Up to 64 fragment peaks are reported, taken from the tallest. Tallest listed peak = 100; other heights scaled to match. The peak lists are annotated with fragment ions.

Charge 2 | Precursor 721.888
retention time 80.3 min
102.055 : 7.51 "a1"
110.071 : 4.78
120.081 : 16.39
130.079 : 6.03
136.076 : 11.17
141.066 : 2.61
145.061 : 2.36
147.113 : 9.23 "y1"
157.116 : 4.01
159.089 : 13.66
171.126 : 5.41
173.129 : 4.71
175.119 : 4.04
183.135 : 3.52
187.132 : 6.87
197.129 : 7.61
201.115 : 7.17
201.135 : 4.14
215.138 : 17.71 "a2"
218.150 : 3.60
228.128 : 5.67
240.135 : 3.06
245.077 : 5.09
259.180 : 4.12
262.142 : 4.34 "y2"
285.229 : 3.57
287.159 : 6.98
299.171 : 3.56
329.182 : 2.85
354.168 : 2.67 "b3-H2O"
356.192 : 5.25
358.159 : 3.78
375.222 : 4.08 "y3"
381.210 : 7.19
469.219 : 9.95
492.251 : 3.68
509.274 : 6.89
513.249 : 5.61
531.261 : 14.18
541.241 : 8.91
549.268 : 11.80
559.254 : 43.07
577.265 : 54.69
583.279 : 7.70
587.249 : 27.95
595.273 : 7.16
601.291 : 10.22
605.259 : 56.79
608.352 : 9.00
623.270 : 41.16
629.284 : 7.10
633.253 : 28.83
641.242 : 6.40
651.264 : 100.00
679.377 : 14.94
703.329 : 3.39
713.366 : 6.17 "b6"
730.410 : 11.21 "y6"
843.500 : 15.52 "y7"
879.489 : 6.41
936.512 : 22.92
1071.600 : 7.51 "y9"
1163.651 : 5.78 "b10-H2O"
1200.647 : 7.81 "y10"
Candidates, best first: {"ELEDILNQILDK": "90%"}
Formula: C63H107N15O23; Matched intensity: 13%; Bond coverage: 7 of 11; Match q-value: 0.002
Probably mixed in: AGDWVAISGAAGGLGSLAVQYAK (3+, m/z 721.38): 218.150 -> y2; 381.210 -> y3; 509.274 -> y4; 679.377 -> y6; 879.489 -> y8; 936.512 -> y9

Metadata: Proteins were subjected to digestion with trypsin.